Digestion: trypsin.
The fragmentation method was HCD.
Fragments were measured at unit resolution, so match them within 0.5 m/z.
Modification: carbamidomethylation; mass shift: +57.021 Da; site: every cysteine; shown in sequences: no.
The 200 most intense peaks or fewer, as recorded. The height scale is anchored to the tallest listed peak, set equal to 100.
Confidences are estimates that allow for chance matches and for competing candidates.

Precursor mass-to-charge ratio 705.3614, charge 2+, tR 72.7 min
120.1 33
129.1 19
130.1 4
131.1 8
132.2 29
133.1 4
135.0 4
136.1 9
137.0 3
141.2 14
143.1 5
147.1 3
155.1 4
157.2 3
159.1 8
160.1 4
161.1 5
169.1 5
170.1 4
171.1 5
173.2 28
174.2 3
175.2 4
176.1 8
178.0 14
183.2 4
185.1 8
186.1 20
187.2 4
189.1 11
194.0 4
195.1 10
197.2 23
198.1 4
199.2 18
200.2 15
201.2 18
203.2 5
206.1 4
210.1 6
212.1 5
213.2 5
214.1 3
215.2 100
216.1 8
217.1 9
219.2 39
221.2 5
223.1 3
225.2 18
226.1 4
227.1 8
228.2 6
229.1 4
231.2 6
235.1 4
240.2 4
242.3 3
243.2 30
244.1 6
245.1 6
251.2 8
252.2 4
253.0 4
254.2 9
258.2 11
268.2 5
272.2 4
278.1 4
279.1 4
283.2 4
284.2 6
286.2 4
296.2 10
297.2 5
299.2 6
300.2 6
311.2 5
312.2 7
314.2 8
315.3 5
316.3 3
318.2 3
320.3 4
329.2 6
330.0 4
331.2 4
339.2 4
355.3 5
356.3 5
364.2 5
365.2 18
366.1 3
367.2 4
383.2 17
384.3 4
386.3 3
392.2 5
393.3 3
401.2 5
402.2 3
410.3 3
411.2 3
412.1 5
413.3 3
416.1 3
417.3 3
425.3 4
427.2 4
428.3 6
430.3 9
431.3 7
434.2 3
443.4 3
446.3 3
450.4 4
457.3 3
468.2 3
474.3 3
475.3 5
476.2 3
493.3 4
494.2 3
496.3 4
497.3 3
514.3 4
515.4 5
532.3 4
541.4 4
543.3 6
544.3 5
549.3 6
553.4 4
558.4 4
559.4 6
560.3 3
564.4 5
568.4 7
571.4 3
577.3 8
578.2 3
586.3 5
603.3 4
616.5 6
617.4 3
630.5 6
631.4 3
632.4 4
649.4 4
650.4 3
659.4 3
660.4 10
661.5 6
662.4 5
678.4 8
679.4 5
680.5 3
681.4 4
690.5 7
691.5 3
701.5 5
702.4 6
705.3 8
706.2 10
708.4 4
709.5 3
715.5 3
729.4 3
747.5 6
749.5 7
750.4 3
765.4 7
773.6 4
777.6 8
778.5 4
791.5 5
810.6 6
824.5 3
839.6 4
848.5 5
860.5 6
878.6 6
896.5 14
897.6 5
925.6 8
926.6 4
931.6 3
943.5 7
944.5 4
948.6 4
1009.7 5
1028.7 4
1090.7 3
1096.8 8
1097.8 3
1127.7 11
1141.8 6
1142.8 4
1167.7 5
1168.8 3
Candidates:
- ELASLGKEDFTSL - 0.99
Matched intensity: 26%
Cleavages seen: 9 of 12
Measured neutral mass: 1408.708 Da
Peptide ends: one end was not made by the enzyme
Peak annotations: imm(F) (120.1) | y1 (132.2) | y2-H2O (201.2) | a2 (215.2) | y2 (219.2) | b2-H2O (225.2) | b2 (243.2) | b3-H2O (296.2) | b3 (314.2) | y3 (320.3) | b4-H2O (383.2) | b4-H2O iso1 (384.3) | b4 (401.2) | b5 (514.3) | b6 (571.4) | y8 (896.5) | y8 iso1 (897.6) | b9 (943.5) | b9 iso1 (944.5) | y10 (1096.8) | y10 iso1 (1097.8)